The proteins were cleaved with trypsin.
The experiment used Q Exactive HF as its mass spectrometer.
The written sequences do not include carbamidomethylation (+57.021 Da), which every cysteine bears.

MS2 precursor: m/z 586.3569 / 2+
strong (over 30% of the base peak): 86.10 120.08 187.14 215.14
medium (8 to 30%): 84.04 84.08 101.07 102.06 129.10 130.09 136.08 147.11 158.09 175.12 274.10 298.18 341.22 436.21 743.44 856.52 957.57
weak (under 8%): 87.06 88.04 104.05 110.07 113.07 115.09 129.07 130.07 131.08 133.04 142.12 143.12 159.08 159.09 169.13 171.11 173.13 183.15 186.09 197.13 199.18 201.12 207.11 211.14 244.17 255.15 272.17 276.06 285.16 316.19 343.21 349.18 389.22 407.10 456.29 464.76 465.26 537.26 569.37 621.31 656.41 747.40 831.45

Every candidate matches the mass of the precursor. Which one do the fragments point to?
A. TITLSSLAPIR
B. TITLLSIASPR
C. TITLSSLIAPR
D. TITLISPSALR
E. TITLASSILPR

Option C. Ion matches (b and y): 9 for A, 7 for B, 11 for C, 6 for D and 7 for E.

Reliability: very strong
Identified fragments:
| m/z | ion |
|---|---|
| 86.10 | Imm-L/I |
| 158.09 | y1-NH3 |
| 173.13 | internal-LS-CO |
| 175.12 | y1 |
| 187.14 | a2 |
| 197.13 | b2-H2O |
| 201.12 | internal-LS |
| 215.14 | b2 |
| 255.15 | y2-NH3 |
| 272.17 | y2 |
| 298.18 | b3-H2O |
| 316.19 | b3 |
| 343.21 | y3 |
| 456.29 | y4 |
| 569.37 | y5 |
| 656.41 | y6 |
| 743.44 | y7 |
| 856.52 | y8 |
| 957.57 | y9 |